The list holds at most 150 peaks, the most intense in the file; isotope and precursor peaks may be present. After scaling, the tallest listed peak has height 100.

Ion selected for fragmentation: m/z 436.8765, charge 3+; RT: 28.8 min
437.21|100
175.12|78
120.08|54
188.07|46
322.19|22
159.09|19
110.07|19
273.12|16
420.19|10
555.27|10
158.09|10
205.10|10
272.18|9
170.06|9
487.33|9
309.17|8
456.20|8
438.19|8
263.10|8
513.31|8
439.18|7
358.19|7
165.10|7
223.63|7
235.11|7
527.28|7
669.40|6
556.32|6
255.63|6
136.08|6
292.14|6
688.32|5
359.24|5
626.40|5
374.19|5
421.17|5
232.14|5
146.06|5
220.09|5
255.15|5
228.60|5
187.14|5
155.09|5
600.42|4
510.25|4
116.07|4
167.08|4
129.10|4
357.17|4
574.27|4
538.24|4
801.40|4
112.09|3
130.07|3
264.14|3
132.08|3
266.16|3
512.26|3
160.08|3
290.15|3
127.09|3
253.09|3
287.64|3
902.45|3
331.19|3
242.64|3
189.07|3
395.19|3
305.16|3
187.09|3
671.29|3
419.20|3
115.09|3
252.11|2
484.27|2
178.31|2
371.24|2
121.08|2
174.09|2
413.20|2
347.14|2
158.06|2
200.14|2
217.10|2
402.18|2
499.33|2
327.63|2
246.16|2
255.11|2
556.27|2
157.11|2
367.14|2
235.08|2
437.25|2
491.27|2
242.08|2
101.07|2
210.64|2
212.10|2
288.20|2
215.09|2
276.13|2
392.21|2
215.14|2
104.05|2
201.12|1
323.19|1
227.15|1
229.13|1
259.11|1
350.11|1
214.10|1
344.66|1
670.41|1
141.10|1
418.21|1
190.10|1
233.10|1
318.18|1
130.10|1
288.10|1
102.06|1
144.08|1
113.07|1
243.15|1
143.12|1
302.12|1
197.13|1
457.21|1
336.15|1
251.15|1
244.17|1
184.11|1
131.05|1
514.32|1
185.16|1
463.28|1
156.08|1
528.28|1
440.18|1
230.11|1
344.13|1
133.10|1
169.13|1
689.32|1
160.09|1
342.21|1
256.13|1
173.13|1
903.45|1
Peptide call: FQMTLNHDFR 0.99
Modified residues: none
Chemical formula: C58H85N17O16S
Theoretical neutral mass: 1307.6081 Da
Mass error: -0.3 ppm
Bonds covered: 7 of 9
Measured neutral mass: 1307.608 Da
Stretches of unproven order: F1-Q2, H7-D8
Explained peaks: 101.07 imm. Q, 104.05 imm. M, 110.07 imm. H, 112.09 imm. R-NH3, 120.08 imm. F, 121.08 imm. F isotope, 157.11 y1-H2O, 158.09 y1-NH3, 175.12 y1, 259.11 b2-NH3, 276.13 b2, 287.64 y4++, 305.16 y2-NH3, 322.19 y2, 323.19 y2 isotope, 336.15 y5-NH3++, 344.66 y5++, 367.14 internal NHD, 419.20 y3-H2O, 420.19 y3-NH3, 574.27 y4, 671.29 y5-NH3, 688.32 y5, 689.32 y5 isotope, 801.40 y6, 902.45 y7, 903.45 y7 isotope

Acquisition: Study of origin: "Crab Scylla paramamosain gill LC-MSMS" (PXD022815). Organism(s): Scylla paramamosain. enzyme=trypsin. Instrument used: Orbitrap Fusion Lumos. Fragmentation used: HCD.